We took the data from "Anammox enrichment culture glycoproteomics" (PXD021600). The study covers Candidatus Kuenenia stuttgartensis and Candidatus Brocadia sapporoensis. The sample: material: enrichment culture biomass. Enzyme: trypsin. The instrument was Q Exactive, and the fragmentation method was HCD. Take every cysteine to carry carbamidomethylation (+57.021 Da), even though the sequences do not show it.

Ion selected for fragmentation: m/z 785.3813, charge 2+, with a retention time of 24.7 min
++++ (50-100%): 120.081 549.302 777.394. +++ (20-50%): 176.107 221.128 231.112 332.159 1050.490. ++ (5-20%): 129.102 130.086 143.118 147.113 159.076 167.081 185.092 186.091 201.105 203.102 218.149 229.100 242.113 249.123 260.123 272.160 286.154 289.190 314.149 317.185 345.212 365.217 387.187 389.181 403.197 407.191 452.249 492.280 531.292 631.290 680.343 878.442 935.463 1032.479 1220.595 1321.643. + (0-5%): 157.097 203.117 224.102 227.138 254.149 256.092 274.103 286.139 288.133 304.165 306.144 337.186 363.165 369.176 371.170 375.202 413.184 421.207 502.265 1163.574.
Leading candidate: FTTGLN[+0.9840]GTPMPSFAK 99%
PTMs: deamidation on N6 | Mass error: -4.1 ppm | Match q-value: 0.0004 | Measured neutral mass: 1568.748 Da | Residues the ladder does not order: F1-T2
Peak identities:
- y1, 147.113
- y2, 218.149
- y3, 365.217
- y4, 452.249
- y5, 549.302
- y6, 680.343
- y7, 777.394
- y8, 878.442
- y9, 935.463
- y10, 1050.490
- y11, 1163.574
- y12, 1220.595
- y13, 1321.643
- b2, 249.123
- b4, 407.191
- y1-H2O, 129.102
- y1-NH3, 130.086
- y5-H2O, 531.292
- y10-H2O, 1032.479
- b2-H2O, 231.112
- b3-H2O, 332.159
- b4-H2O, 389.181
- b5-H2O, 502.265
- a2, 221.128
- internal-PS-CO, 157.097
- internal-TG, 159.076
- internal-PS-H2O, 167.081
- internal-PS, 185.092
- internal-PM-CO, 201.105
- internal-TT, 203.102
- internal-PM, 229.100
- internal-TTG-H2O, 242.113
- internal-TGL-H2O, 254.149
- internal-N[+0.9840]GT-H2O, 256.092
- internal-TTG, 260.123
- internal-TGL, 272.160
- internal-N[+0.9840]GT, 274.103
- internal-GLN[+0.9840], 286.139
- internal-SFA-H2O, 288.133
- internal-SFA, 306.144
- internal-TGLN[+0.9840], 387.187
- internal-PSFA, 403.197
- internal-PMPS, 413.184
- internal-PMPSFA, 631.290
- F immonium, 120.081